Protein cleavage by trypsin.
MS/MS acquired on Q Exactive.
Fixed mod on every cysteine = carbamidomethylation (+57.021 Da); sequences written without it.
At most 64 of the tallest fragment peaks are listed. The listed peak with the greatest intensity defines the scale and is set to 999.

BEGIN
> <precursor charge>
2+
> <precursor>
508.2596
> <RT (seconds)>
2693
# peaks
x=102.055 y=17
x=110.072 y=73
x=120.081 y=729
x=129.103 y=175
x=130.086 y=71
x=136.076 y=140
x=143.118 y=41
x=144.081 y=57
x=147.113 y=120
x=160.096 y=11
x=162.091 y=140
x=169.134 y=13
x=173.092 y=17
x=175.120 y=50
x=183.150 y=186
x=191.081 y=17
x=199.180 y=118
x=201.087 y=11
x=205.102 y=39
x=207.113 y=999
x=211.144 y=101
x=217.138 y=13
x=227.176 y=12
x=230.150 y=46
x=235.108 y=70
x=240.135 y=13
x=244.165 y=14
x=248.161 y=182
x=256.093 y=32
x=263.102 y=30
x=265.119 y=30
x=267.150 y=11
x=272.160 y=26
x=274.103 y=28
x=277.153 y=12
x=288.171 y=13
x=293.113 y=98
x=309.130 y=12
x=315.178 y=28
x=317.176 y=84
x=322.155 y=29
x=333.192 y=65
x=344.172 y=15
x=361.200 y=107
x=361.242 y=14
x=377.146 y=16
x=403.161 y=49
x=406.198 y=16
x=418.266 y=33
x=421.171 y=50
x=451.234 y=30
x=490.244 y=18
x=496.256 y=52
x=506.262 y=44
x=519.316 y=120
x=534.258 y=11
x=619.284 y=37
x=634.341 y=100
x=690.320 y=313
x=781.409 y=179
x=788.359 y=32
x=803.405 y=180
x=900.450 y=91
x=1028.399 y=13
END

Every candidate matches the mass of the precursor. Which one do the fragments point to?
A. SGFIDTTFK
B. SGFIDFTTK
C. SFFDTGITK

C, SFFDTGITK. b and y ions matched: 1 for A, 2 for B and 8 for C.

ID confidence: 0.99
Annotation: 207.113 is a2, 120.081 is immonium F, 248.161 is y2, 781.409 is y7, 129.103 is y1-H2O, 147.113 is y1, 519.316 is y5, 634.341 is y6, 130.086 is y1-NH3, 235.108 is b2, 421.171 is int(FDTG), 230.150 is y2-H2O, 418.266 is y4, 256.093 is int(DTG-H2O), 263.102 is int(FD), 274.103 is int(DTG), 272.160 is int(TGI), 361.242 is y3
Probably co-isolated: LPLAEEWR (2+, m/z 507.28): 175.120 is y1, 211.144 is b2, 361.200 is y2, 490.244 is y3, 619.284 is y4, 690.320 is y5, 803.405 is y6